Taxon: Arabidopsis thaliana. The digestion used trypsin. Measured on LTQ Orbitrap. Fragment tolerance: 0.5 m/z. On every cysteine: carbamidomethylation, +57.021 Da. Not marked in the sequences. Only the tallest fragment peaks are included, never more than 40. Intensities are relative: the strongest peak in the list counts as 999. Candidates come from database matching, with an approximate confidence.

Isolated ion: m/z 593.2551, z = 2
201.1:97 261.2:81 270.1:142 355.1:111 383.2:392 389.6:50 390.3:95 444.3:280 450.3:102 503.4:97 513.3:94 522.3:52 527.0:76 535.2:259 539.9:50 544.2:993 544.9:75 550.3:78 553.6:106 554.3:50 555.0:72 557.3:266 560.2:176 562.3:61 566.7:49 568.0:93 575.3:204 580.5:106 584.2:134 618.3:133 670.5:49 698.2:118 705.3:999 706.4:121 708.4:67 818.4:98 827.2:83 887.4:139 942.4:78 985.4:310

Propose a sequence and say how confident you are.
1) AES(+79.97)ISDLENK - 0.99

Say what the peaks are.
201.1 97 b_2
261.2 81 y_2
270.1 142 b_3-H3PO4
355.1 111 n/a
383.2 392 b_4-H3PO4
389.6 50 n/a
390.3 95 y_3
444.3 280 y_8-H3PO4++
450.3 102 n/a
503.4 97 y_4
513.3 94 n/a
522.3 52 n/a
527.0 76 n/a
535.2 259 n/a
539.9 50 n/a
544.2 993 parent-H3PO4++
544.9 75 n/a
550.3 78 b_5-H2O
553.6 106 n/a
554.3 50 n/a
555.0 72 n/a
557.3 266 n/a
560.2 176 n/a
562.3 61 n/a
566.7 49 n/a
568.0 93 n/a
575.3 204 n/a
580.5 106 n/a
584.2 134 parent-H2O++
618.3 133 y_5
670.5 49 n/a
698.2 118 n/a
705.3 999 y_6
706.4 121 y_6 13C
708.4 67 n/a
818.4 98 y_7
827.2 83 n/a
887.4 139 y_8-H3PO4
942.4 78 n/a
985.4 310 y_8

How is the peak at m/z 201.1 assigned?
That peak, m/z 201.1, is b_2: the first 2 residues (AE), charge 1+.